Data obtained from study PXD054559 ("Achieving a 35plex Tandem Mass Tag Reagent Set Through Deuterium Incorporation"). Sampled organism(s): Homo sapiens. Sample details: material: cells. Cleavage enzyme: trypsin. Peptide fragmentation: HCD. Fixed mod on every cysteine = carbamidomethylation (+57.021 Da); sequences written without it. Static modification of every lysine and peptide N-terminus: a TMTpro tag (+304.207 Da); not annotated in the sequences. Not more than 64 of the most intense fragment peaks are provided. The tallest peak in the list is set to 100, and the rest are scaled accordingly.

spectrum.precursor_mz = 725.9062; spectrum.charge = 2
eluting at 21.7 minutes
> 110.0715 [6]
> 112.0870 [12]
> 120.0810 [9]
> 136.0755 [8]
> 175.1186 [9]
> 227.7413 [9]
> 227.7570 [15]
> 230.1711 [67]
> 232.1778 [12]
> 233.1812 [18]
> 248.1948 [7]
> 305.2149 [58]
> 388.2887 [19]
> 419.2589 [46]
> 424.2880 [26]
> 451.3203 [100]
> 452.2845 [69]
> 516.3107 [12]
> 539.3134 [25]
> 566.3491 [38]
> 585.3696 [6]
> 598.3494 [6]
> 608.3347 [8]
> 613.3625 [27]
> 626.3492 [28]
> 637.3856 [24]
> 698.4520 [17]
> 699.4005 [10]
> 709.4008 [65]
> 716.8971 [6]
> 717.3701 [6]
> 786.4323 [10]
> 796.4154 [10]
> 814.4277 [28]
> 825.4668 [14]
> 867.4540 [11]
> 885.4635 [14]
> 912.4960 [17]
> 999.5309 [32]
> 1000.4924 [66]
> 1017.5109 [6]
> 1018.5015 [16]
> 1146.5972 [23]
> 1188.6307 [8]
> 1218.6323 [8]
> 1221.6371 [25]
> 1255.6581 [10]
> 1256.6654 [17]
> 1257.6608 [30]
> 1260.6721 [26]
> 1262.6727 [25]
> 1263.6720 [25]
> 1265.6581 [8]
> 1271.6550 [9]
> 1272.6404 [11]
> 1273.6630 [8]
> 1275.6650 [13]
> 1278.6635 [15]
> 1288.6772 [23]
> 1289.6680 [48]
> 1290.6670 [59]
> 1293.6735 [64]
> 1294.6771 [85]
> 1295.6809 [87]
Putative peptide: FSSTSADK 0.99
Modified residues: only the fixed ones; Formula: C51[13C]14H105N11[15N]4O21; Explained intensity: 37%; Backbone bonds with an ion: 6 of 7; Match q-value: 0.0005; Protein match: Apoptotic protease-activating factor 1 (APAF1, O14727); Protein positions: 1100-1107; Protein's organism: Homo sapiens; Order not fixed by the main ion series: T4-S5
Annotation: immonium F = 120.0810, whole tag = 305.2149, a1 = 424.2880, y1 = 451.3203, b1 = 452.2845, b2 = 539.3134, y2 = 566.3491, a3 = 598.3494, b3-H2O = 608.3347, b3 = 626.3492, y3 = 637.3856, precursor-H2O 2+ = 716.8971, a5 = 786.4323, b5-H2O = 796.4154, b5 = 814.4277, y5 = 825.4668, b6-H2O = 867.4540, b6 = 885.4635, y6 = 912.4960, y7 = 999.5309, b7 = 1000.4924